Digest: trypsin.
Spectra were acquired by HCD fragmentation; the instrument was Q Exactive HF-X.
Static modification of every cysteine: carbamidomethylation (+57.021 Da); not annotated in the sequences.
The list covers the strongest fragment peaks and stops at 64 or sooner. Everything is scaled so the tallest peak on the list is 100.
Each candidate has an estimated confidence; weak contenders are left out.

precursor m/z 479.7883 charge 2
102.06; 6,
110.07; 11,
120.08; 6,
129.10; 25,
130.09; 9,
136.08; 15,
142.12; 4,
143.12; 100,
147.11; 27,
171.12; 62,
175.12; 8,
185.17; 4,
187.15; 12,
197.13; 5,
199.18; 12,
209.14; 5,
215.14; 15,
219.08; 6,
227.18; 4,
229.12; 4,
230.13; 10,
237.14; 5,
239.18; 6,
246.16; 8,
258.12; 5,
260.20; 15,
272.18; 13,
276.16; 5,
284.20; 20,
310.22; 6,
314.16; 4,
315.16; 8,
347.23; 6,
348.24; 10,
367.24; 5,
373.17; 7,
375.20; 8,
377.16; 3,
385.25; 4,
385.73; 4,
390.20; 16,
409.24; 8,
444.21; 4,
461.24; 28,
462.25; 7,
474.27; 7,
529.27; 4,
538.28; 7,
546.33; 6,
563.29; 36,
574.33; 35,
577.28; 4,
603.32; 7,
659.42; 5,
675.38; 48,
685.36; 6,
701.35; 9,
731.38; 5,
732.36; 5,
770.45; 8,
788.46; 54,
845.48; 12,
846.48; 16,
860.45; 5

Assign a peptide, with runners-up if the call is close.
AVLTLANEK
P(correct): 99%
Not ruled out: -

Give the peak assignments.
immonium E at 102.06 | y1-H2O+ at 129.10 | y1-NH3+ at 130.09 | a2+ at 143.12 | y1+ at 147.11 | b2+ at 171.12 | int. LT-CO at 187.15 | int. LT-H2O at 197.13 | int. LT at 215.14 | y2+ at 276.16 | b3+ at 284.20 | b4-H2O+ at 367.24 | y3-NH3+ at 373.17 | b4+ at 385.25 | y7-H2O++ at 385.73 | y3+ at 390.20 | y4+ at 461.24 | y5+ at 574.33 | y6+ at 675.38 | y7-H2O+ at 770.45 | y7+ at 788.46
Probably co-isolated: EQHLSIEEVEAR (3+, m/z 480.58): y1+ at 175.12 | y2+ at 246.16 | y3+ at 375.20 | y4+ at 474.27 | y5+ at 603.32 | y6+ at 732.36